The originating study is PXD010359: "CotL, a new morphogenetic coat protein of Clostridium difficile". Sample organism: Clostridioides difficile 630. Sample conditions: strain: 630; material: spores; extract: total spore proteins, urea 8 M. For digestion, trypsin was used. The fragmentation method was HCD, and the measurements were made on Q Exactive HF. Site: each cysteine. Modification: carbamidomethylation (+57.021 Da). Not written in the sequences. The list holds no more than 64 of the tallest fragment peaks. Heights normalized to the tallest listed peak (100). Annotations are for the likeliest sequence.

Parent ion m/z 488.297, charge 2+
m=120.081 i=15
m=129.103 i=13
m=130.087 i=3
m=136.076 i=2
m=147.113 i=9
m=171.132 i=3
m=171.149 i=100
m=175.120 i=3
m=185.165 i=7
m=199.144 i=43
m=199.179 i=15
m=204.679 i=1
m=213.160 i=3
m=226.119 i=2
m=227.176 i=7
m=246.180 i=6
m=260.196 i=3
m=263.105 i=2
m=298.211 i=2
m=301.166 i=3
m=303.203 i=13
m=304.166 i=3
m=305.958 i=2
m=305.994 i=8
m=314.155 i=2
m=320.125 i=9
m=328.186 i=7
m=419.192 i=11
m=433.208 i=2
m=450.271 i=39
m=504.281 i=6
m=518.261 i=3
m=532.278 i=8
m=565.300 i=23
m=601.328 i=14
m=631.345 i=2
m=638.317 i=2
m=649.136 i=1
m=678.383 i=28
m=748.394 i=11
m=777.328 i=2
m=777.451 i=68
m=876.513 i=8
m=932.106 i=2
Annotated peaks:
a2	171.149
y7	777.451
b2	199.144
y4	450.271
y6	678.383
y5	565.300
imm. F	120.081
y3	303.203
y1-H2O	129.103
internal DFGV	419.192
internal DFG	320.125
y1	147.113
y8	876.513
internal VID	328.186
internal VI-CO	185.165
y2	246.180
internal FGV	304.166
y1-NH3	130.087
internal VI	213.160
internal IDFG	433.208
b3	298.211
internal DF	263.105
Peptide call: VVVIDFGVK
Posterior probability: 99%
Monoisotopic mass: 974.5801 Da; Explained intensity: 80%; Bond coverage: 8 of 8; Protein match: Carbamoyl phosphate synthase small chain (carA1, Q181J3); Location: 171-179; Organism: Clostridioides difficile; Neutral mass: 974.579 Da